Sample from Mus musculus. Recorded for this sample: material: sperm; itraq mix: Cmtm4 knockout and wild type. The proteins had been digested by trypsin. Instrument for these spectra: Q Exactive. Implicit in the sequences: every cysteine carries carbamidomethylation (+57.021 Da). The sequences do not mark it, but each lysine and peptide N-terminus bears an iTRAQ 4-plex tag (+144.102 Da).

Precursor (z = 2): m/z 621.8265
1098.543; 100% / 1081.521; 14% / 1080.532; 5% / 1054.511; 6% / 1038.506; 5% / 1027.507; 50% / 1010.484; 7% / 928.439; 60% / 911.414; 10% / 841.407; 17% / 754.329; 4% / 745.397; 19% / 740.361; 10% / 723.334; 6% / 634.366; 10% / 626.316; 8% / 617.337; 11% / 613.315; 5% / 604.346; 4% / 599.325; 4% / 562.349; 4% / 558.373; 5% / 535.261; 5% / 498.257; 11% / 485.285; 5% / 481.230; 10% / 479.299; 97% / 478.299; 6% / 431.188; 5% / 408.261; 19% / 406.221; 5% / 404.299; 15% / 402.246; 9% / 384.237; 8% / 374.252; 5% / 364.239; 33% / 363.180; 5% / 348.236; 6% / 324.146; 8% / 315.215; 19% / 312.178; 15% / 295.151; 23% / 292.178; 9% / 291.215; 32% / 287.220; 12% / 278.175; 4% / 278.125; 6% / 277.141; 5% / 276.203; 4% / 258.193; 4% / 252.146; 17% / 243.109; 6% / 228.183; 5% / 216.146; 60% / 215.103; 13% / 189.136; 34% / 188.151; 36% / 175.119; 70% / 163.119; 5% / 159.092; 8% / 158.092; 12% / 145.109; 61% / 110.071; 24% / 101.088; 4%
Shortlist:
- AVSTNQWHR: 99%
Elemental formula: C51[13C]3H83N18[15N]O15
Monoisotopic mass: 1241.6387 Da
Matched intensity: 56%
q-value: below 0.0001
Protein match: SEC23-interacting protein (Sec23ip, Q6NZC7)
Residues: 369-377
Precursor neutral mass: 1241.638 Da
Peak annotations: 110.07 Imm-H, 145.11 intact tag, 158.09 y1-NH3+, 159.09 Imm-W, 175.12 y1+, 188.15 a1+, 216.15 b1+, 243.11 int. NQ, 287.22 a2+, 295.15 y2-NH3+, 312.18 y2+, 315.22 b2+, 324.15 int. WH, 374.25 a3+, 384.24 b3-H2O+, 402.25 b3+, 431.19 int. STNQ, 481.23 y3-NH3+, 485.29 b4-H2O+, 498.26 y3+, 599.33 b5-H2O+, 613.32 prec-NH3++, 617.34 b5+, 626.32 y4+, 723.33 y5-NH3+, 740.36 y5+, 745.40 b6+, 841.41 y6+, 911.41 y7-NH3+, 928.44 y7+, 1010.48 y8-NH3+, 1027.51 y8+